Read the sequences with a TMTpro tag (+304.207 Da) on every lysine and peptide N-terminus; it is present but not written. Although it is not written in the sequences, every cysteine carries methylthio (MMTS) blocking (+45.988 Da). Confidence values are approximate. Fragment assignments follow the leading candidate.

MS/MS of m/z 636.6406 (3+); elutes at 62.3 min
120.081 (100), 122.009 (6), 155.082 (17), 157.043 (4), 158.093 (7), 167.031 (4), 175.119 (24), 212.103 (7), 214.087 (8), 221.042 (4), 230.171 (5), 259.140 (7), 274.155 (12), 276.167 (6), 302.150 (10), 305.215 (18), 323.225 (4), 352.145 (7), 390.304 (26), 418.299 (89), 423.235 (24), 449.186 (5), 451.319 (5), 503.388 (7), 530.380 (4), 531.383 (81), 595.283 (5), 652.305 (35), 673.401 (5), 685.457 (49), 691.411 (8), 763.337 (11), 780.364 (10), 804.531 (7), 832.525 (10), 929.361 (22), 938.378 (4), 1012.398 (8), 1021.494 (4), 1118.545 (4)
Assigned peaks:
ion	m/z
immonium F	120.081
b1	418.299
b2	531.383
b4	685.457
y6	652.305
a1	390.304
y1	175.119
y3	423.235
y8	929.361
tag ion	305.215
PG internal	155.082
y7-NH3	763.337
y7	780.364
PGF internal	302.150
b5	832.525
y9-CH4SO	1012.398
a5	804.531
a2	503.388
y1-NH3	158.093
y2-NH3	259.140
y2	276.167
PGFM[+15.9949] internal	449.186
y5	595.283
Top candidate: IIPGFM[+15.9949]CQGGDFTR (very high, 99%)
PTMs: oxidation on M6 | Elemental formula: C77[13C]7H131N19[15N]2O23S3 | Calculated mass: 1906.9064 Da | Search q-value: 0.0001

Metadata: The sample derives from Homo sapiens. Conditions of this sample: strain: LNCaP; material: nuclear lysate. The proteins underwent trypsin digestion. Data were collected with HCD fragmentation on Orbitrap Exploris 480.